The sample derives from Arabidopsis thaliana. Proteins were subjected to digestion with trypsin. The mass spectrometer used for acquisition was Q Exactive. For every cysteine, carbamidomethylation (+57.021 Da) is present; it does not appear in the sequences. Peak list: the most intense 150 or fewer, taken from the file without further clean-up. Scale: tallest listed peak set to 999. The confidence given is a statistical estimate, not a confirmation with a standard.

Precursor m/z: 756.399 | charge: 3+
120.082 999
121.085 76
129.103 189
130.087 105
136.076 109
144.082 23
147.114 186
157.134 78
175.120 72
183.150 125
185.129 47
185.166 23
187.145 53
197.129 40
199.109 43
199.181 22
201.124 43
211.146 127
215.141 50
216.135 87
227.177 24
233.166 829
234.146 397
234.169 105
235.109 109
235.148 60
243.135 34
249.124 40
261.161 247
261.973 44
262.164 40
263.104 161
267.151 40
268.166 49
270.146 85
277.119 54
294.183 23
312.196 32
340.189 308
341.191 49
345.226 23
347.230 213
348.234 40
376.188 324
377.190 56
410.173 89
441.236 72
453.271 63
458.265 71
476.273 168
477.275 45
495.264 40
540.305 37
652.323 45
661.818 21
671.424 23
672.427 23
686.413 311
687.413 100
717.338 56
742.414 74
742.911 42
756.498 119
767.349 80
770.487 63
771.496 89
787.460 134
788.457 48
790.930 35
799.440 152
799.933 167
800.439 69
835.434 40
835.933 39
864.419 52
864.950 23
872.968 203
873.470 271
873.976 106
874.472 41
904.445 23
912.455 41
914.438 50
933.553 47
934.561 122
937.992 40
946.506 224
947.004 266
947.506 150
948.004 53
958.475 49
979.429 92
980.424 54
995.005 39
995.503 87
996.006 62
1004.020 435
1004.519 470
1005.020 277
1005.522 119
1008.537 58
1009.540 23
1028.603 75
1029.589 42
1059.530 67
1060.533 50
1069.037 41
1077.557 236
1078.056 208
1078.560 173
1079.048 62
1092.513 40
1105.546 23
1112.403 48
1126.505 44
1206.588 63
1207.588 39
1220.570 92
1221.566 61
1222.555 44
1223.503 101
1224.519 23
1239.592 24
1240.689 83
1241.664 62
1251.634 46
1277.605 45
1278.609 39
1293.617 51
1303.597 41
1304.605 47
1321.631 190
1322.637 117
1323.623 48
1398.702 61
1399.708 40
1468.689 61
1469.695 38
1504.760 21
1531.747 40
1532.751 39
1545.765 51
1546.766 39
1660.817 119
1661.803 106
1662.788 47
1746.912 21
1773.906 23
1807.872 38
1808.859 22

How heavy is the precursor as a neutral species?
It comes to 2266.175 Da, via (m/z − 1.00728) × 3.

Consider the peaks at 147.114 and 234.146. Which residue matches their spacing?
They sit 87.032 apart, and that matches serine (S) (residue mass 87.032).

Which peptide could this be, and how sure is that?
IFDFFNSRPDLQTPIEISK
Estimated confidence: 99%

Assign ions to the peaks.
120.082 imm. F, 233.166 a2, 1004.519 y17^2 isotope, 1004.020 y17^2, 234.146 y2, 376.188 b3, 686.413 y6, 340.189 internal PIE, 1005.020 y17^2 2nd isotope, 873.470 y15^2 isotope, 947.004 y16^2 isotope, 261.161 b2, 1077.557 y18^2, 946.506 y16^2, 347.230 y3, 1078.056 y18^2 isotope, 872.968 y15^2, 129.103 y1-H2O, 147.114 y1, 1078.560 y18^2 2nd isotope, 476.273 y4, 263.104 internal FD, 799.440 y14^2, 947.506 y16^2 2nd isotope, 787.460 y7, 211.146 internal PI, 183.150 internal PI-CO, 1660.817 b14-H2O, 1005.522 y17^2 3rd isotope, 235.109 internal FD-CO, 873.976 y15^2 2nd isotope, 234.169 a2 isotope, 130.087 y1-NH3, 687.413 y6 isotope, 410.173 internal FDF, 216.135 y2-H2O, 995.503 y17-NH3^2, 1240.689 y11, 767.349 b6-NH3, 121.085 imm. F isotope, 1028.603 y9, 742.414 y13^2, 441.236 internal TPIE, 458.265 y8^2, 453.271 internal PIEI, 996.006 y17-NH3^2 isotope, 235.148 y2 isotope, 377.190 b3 isotope, 948.004 y16^2 3rd isotope, 215.141 internal IE-CO, 341.191 internal PIE isotope, 788.457 y7 isotope, 477.275 y4 isotope, 652.323 b5-H2O, 201.124 internal IS, 199.109 internal TP, 742.911 y13^2 isotope, 874.472 y15^2 3rd isotope, 1069.037 y18-NH3^2, 937.992 y16-NH3^2, 348.234 y3 isotope, 262.164 b2 isotope, 995.005 y17-H2O^2, 540.305 internal PIEIS, 790.930 y14-NH3^2, 243.135 internal IE, 312.196 internal TPI, 1239.592 b10, 294.183 internal TPI-H2O, 1773.906 b15-H2O